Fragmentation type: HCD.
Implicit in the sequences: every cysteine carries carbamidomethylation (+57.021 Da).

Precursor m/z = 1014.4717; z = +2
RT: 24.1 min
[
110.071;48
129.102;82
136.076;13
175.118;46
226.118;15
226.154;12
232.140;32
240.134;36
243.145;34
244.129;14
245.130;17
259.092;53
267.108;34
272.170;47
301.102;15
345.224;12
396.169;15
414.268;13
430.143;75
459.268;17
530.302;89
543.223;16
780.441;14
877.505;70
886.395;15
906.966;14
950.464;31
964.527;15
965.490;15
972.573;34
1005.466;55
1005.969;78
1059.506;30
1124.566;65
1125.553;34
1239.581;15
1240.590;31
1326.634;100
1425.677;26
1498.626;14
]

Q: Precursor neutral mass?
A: The calculation (m/z − 1.00728) × 2 returns 2026.929 Da.

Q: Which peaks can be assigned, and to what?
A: y1 +R = 175.118 | y2 +G = 232.140 | y3 +I = 345.224 | y4 +N = 459.268 | y5 +A = 530.302 | y7 +HI = 780.441 | y8 +P = 877.505 | y9 +S = 964.527 | y10 +C = 1124.566 | y11 +D = 1239.581 | y12 +S = 1326.634 | y13 +V = 1425.677 | b13 = 1498.626 | b2-H2O = 240.134 | b8-H2O = 886.395 | precursor-H2O++ = 1005.466 | precursor-NH3++ = 1005.969 | internal-KD = 244.129 | imm H = 110.071

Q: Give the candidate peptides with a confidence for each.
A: EKDETVSDCSPHIANIGR [confident, 98%]

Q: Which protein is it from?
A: F-actin-capping protein subunit beta (CAPZB, P47756), residues 198 to 215.